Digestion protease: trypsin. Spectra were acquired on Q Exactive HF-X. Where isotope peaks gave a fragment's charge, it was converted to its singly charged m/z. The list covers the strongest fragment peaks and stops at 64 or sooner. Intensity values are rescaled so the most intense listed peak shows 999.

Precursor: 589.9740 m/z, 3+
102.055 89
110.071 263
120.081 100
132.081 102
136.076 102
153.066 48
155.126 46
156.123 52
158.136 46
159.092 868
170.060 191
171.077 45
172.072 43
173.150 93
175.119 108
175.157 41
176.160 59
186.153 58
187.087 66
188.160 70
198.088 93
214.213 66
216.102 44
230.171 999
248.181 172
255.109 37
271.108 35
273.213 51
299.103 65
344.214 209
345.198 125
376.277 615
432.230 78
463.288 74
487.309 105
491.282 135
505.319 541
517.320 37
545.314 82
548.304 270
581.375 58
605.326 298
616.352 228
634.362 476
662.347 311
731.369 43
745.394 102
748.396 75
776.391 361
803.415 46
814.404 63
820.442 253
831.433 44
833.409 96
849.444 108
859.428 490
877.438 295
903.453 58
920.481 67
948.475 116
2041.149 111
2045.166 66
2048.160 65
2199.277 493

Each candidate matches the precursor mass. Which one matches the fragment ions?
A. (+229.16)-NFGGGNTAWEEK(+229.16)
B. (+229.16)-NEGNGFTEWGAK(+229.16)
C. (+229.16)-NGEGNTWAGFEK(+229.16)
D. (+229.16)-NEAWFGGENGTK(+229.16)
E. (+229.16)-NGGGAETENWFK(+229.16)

Candidate A. Count the b and y ions that match: 12 for A, 2 for B, 3 for C, 3 for D and 2 for E.

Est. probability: 99%
Peak labels:
376.28  y1
505.32  y2
634.36  y3
820.44  y4
344.21  b1
491.28  b2
548.30  b3
605.33  b4
662.35  b5
776.39  b6
877.44  b7
948.48  b8
487.31  y2-H2O
616.35  y3-H2O
803.42  y4-NH3
859.43  b7-H2O
463.29  a2
748.40  a6
849.44  a7
920.48  a8
172.07  int. GN
102.06  Imm-E
120.08  Imm-F
159.09  Imm-W
230.17  cleaved tag